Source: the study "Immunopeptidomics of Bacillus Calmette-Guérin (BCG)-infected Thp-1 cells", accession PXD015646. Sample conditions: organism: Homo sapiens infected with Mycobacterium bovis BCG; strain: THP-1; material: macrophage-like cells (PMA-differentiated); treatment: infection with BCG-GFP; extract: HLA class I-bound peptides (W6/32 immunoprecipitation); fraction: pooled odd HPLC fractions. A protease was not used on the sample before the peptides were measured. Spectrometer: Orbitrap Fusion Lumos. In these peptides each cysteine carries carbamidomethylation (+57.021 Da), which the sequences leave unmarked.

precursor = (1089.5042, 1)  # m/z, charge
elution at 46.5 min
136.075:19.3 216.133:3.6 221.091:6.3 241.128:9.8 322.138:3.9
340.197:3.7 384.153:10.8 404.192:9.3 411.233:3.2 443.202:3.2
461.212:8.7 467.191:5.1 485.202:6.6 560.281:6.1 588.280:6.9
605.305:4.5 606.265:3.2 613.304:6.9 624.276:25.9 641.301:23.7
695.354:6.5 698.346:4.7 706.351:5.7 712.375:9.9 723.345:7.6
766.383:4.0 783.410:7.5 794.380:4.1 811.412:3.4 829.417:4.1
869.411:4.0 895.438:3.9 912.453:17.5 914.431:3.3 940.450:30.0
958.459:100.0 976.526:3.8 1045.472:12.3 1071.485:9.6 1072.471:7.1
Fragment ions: y5 at 605.31, y6 +T at 706.35, y7 +Y at 869.41, b2 +YG at 221.09, b3 +Y at 384.15, b4 +T at 485.20, b5 +R at 641.30, b7 +VA at 811.41, b8 +E at 940.45, y5-NH3 at 588.28, b4-H2O at 467.19, b5-NH3 at 624.28, b6-NH3 at 723.35, b7-NH3 at 794.38, a5 at 613.30, a7 at 783.41, a8 at 912.45, precursor-H2O at 1071.49, precursor-NH3 at 1072.47, GYT internal at 322.14, immonium Y at 136.08
First choice: YGYTRVAEM, probability 0.99
Elemental formula: C48H72N12O15S
Monoisotopic mass: 1088.4961 Da
Precursor mass error: +0.8 ppm
Intensity explained: 52%
Backbone bonds with an ion: 6 of 8
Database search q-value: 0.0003
Neutral mass: 1088.497 Da